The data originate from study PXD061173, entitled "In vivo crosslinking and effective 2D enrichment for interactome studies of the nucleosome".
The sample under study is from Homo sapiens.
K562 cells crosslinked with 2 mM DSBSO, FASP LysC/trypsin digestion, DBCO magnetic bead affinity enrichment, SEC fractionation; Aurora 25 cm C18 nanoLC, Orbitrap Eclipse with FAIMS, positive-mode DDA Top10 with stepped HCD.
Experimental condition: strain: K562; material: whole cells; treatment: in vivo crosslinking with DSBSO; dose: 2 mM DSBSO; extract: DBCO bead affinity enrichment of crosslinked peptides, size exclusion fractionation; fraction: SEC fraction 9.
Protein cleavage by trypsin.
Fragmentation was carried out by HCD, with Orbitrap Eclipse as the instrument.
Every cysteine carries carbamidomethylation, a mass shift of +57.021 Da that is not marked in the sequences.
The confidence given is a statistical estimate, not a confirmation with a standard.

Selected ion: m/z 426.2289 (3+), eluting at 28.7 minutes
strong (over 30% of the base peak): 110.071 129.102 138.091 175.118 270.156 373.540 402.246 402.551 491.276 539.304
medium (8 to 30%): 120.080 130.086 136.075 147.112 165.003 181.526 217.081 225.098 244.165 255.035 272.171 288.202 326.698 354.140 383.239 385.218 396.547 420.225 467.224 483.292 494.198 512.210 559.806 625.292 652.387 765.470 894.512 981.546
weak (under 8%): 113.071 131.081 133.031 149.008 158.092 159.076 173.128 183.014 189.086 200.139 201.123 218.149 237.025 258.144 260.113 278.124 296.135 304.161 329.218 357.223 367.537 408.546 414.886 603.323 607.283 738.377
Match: ASHSELIHNLR
Confidence in the match: high
Modifications: none
Calculated monoisotopic mass: 1275.6684 Da
Matched intensity: 70%
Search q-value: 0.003
Source protein: Protein-L-isoaspartate(D-aspartate) O-methyltransferase (PCMT1, P22061)
Location: 8-18
Residues whose order the peaks leave open: none
Assigned peaks:
- 110.07: imm H
- 131.08: a2
- 158.09: y1-17
- 159.08: b2
- 175.12: y1
- 189.09: int. SE-28
- 217.08: int. SE
- 225.10: int. SH
- 270.16: y4^2+
- 278.12: b3-18
- 288.20: y2
- 296.14: b3
- 326.70: y5^2+
- 354.14: int. HSE
- 373.54: y9^3+
- 383.24: y6^2+
- 385.22: y3-17
- 402.25: y3
- 402.55: y10^3+
- 420.23: precursor-18^3+
- 467.22: int. HSEL
- 491.28: y8^2+
- 494.20: b5-18
- 512.21: b5
- 539.30: y4
- 559.81: y9^2+
- 603.32: y10^2+
- 607.28: b6-18
- 625.29: b6
- 652.39: y5
- 738.38: b7
- 765.47: y6
- 894.51: y7
- 981.55: y8